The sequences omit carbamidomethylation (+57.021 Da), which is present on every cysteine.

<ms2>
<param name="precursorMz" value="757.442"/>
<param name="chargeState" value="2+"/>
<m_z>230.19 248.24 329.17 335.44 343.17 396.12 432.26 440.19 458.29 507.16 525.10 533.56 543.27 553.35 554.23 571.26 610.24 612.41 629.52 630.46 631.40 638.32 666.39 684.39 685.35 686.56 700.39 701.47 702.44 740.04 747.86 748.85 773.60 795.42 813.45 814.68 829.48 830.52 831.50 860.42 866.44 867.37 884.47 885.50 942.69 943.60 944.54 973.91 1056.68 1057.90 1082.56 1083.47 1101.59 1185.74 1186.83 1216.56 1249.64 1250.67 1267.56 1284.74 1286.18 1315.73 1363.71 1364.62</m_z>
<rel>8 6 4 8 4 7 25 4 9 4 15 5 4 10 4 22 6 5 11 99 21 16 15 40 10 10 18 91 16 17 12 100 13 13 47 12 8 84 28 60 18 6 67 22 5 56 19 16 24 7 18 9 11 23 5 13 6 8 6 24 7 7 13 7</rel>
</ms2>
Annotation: 335.44 (y3 +ALK[Label:2H(4)]), 432.26 (y4 +P), 533.56 (y5 +T), 630.46 (y6 +P), 701.47 (y7 +A), 830.52 (y8 +E), 943.60 (y9 +L), 1056.68 (y10 +L), 1185.74 (y11 +E), 1284.74 (y12 +V), 230.19 (b2 +TQ), 329.17 (b3 +V), 458.29 (b4 +E), 571.26 (b5 +L), 684.39 (b6 +L), 813.45 (b7 +E), 884.47 (b8 +A), 1082.56 (b10 +PT), 1250.67 (b12 +PA), 1363.71 (b13 +L), 612.41 (y6-H2O), 440.19 (b4-H2O), 553.35 (b5-H2O), 666.39 (b6-H2O), 795.42 (b7-H2O), 866.44 (b8-H2O), 543.27 (a5), 748.85 (precursor-H2O(2+)), 631.40 (y6 isotope), 685.35 (b6 isotope), 702.44 (y7 isotope), 831.50 (y8 isotope), 885.50 (b8 isotope), 944.54 (y9 isotope), 1083.47 (b10 isotope), 1186.83 (y11 isotope), 1364.62 (b13 isotope)
Suggested sequence: TQVELLEAPTPALK[Label:2H(4)] (prob. 99%)
Mods: a SILAC label on K14
Monoisotopic mass: 1512.8701 Da
Neutral mass: 1512.869 Da
Order taken from the database: T1-Q2

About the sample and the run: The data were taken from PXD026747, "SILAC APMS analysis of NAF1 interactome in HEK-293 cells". The sample was obtained from Homo sapiens. Conditions of this sample: strain: Flp-In T-REx 293; material: cells; time: 3 h induction. enzyme=trypsin. Spectra were acquired on LTQ Orbitrap Elite. MS2 resolution: low (0.5 m/z tolerance).